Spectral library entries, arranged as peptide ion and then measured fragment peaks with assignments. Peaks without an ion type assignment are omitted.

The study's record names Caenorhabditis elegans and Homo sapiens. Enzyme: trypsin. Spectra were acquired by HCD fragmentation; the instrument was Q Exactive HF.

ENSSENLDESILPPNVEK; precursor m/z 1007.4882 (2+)
147.112 5 y1
199.071 6 SE-H2O internal
212.103 3 PN internal
217.082 2 SE internal
226.082 6 b2-H2O
227.176 3 IL internal
228.135 4 NL internal
244.093 5 b2
258.144 4 y2-H2O
276.156 3 y2
309.156 4 PPN internal
311.172 3 PNV internal
313.114 6 b3-H2O
331.125 3 b3
400.144 4 b4-H2O
408.225 7 PPNV internal
529.190 2 b5-H2O
537.268 8 PPNVE internal
586.321 12 y5
644.214 4 b6-NH3
665.365 6 y6-H2O
666.355 6 y6-NH3
683.372 100 y6
756.316 6 b7-H2O
757.303 4 b7-NH3
774.330 3 b7
796.456 11 y7
996.577 4 y9
1125.611 3 y10
1240.642 8 y11
1353.706 3 y12
1467.745 2 y13
Match probability: 0.99

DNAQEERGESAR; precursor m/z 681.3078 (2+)
101.071 22 Q immonium
112.087 6 R-NH3 immonium
158.093 8 y1-NH3
175.119 38 y1
230.077 26 b2
246.157 5 y2
301.113 12 b3
333.188 19 y3
338.180 19 y6 2+
402.702 18 y7 2+
519.253 14 y5
566.772 7 y10 2+
615.280 10 y11-NH3 2+
623.793 100 y11 2+
672.302 14 prec-H2O 2+
672.795 27 prec-NH3 2+
787.371 7 y7-NH3
916.414 13 y8-NH3
1029.431 7 b9
1044.473 8 y9-NH3
1159.505 6 a11
1187.497 6 b11
Match probability: 0.99